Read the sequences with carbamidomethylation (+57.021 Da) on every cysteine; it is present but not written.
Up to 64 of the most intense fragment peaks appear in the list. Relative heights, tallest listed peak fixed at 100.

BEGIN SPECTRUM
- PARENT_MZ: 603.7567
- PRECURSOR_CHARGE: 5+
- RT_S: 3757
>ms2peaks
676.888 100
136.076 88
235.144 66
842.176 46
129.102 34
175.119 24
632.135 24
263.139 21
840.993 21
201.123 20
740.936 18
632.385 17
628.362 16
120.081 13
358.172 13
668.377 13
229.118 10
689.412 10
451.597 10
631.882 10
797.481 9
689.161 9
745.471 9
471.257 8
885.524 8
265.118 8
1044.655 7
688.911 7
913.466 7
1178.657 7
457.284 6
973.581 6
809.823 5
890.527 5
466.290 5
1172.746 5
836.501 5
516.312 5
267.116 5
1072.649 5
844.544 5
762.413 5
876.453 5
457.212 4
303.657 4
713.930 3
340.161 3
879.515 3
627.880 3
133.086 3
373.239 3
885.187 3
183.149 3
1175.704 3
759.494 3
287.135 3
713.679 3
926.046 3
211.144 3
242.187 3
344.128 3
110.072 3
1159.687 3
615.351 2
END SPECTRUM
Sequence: YVVEPPRLPLAVSLKPPFLRPELLDR
Match probability: 0.99
Not ruled out: -
Molecular formula: C143H232N36O35
Precursor mass error: -0.3 ppm
Matched intensity: 66%
Bonds covered: 13 of 25
Taxon: Homo sapiens
Observed mass: 3013.747 Da
Residues whose order the peaks leave open: Y1-V2, P6-L10, P17-E22, L23-D25
Interpreted peaks: 676.89 [y11 2+], 136.08 [imm Y], 235.14 [a2], 842.18 [y22 3+], 175.12 [y1], 263.14 [b2], 840.99 [y14 2+], 201.12 [SL internal], 740.94 [y12 2+], 628.36 [y10 2+], 120.08 [imm F], 668.38 [y11-NH3 2+], 229.12 [VE internal], 451.60 [y11 3+], 797.48 [y13 2+], 885.52 [y23 3+ M+1], 973.58 [y17-H2O 2+], 809.82 [y21 3+], 890.53 [y15 2+], 516.31 [y4], 885.19 [y23 3+], 183.15 [LP-CO internal], 926.05 [y16 2+], 211.14 [LP internal], 242.19 [LK internal]

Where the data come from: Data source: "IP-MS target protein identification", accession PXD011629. Antibody cross-linked to CNBr-activated Sepharose 4B, pull-down from membrane or nuclear extracts; target band excised from Coomassie-stained SDS-PAGE, in-gel digested; LC-MS/MS on Q Exactive or LTQ Orbitrap Velos. The digesting enzyme was trypsin. How were the ions fragmented? By HCD.